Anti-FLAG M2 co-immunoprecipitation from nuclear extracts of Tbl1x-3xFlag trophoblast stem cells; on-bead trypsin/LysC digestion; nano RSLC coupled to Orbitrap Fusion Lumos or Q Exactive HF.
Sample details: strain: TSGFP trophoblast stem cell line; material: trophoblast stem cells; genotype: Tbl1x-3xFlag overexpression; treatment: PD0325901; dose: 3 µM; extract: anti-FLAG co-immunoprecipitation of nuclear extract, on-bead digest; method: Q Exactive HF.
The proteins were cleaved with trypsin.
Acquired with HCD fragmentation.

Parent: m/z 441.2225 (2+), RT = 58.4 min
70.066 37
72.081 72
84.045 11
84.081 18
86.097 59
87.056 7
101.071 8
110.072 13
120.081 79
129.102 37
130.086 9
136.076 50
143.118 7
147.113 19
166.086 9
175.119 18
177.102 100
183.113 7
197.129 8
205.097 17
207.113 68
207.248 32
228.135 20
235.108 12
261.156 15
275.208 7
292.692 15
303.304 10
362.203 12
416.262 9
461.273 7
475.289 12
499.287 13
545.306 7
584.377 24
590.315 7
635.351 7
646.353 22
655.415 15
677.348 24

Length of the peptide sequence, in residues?
Its length is 8 residues.

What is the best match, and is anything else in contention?
GFSDLTNK
Match confidence: confident

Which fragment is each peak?
177.102 a2+, 120.081 F immonium, 86.097 L/I immonium, 129.102 y1-H2O+, 677.348 y6+, 147.113 y1+, 84.081 K-NH3 immonium, 205.097 b2+, 261.156 y2+, 475.289 y4+, 362.203 y3+, 130.086 y1-NH3+, 590.315 y5+, 87.056 N immonium